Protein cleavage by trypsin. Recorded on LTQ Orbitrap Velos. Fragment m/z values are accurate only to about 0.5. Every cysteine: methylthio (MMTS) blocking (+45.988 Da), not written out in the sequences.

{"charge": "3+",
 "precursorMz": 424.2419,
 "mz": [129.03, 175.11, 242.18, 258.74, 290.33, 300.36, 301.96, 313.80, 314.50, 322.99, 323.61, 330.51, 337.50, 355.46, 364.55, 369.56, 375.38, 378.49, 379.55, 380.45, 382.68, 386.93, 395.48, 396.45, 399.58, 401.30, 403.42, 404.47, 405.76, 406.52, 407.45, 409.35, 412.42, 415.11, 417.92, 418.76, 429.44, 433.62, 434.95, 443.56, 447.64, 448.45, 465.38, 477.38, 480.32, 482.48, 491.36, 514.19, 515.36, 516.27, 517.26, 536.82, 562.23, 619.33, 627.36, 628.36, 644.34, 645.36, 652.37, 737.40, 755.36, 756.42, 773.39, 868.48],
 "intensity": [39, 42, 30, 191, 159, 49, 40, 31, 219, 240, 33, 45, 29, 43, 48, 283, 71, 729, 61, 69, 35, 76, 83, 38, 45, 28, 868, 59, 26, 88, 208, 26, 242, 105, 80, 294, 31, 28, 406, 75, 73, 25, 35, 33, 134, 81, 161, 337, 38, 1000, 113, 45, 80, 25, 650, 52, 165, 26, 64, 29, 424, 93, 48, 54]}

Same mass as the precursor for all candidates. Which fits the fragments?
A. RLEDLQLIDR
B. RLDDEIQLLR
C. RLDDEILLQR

The answer is RLEDLQLIDR, option A. The counts of b and y ions that match are 17 for A, 3 for B and 2 for C.

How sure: very high, 99%
Assigned peaks: 516.27: y4, 378.49: b6++, 627.36: b5, 755.36: b6, 434.95: b7++, 514.19: b4, 322.99: y5++, 314.50: b5++, 258.74: y4++, 644.34: y5, 491.36: b8++, 517.26: y4 13C, 756.42: b6 13C, 482.48: b8-H2O++, 868.48: b7, 628.36: b5 13C, 175.11: y1, 129.03: a1, 515.36: b4 13C, 242.18: a2, 737.40: b6-H2O, 645.36: y5 13C